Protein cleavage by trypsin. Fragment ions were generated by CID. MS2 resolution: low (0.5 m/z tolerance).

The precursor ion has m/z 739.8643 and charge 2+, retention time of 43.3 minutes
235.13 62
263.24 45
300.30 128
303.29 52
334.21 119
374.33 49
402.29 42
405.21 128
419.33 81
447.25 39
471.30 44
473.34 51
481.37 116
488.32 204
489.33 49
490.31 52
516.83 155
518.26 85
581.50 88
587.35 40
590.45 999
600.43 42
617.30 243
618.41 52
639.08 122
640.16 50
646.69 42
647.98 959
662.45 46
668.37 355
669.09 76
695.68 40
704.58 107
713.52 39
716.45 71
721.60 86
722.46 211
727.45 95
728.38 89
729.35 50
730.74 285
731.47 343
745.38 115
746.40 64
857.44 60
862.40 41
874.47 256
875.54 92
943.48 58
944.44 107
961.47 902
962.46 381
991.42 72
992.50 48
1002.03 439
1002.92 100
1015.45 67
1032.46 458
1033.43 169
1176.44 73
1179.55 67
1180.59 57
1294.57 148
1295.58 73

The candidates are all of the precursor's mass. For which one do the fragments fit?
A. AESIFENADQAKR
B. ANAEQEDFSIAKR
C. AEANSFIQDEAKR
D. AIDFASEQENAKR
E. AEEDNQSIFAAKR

Option D.

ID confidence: 0.99
Annotation: 300.30 b3 | 303.29 y2 | 374.33 y3 | 419.33 a4 | 447.25 b4 | 471.30 y4-NH3 | 481.37 y8++ | 488.32 y4 | 489.33 y4 iso1 | 490.31 a5 | 516.83 y9++ | 518.26 b5 | 581.50 y10-H2O++ | 587.35 b6-H2O | 590.45 y10++ | 617.30 y5 | 618.41 y5 iso1 | 647.98 y11++ | 704.58 y12++ | 716.45 b7-H2O | 727.45 y6-H2O | 730.74 p-H2O++ | 745.38 y6 | 746.40 y6 iso1 | 857.44 y7-NH3 | 862.40 b8 | 874.47 y7 | 875.54 y7 iso1 | 943.48 y8-H2O | 944.44 y8-NH3 | 961.47 y8 | 962.46 y8 iso1 | 991.42 b9 | 992.50 b9 iso1 | 1015.45 y9-NH3 | 1032.46 y9 | 1033.43 y9 iso1 | 1176.44 b11 | 1179.55 y10 | 1180.59 y10 iso1 | 1294.57 y11 | 1295.58 y11 iso1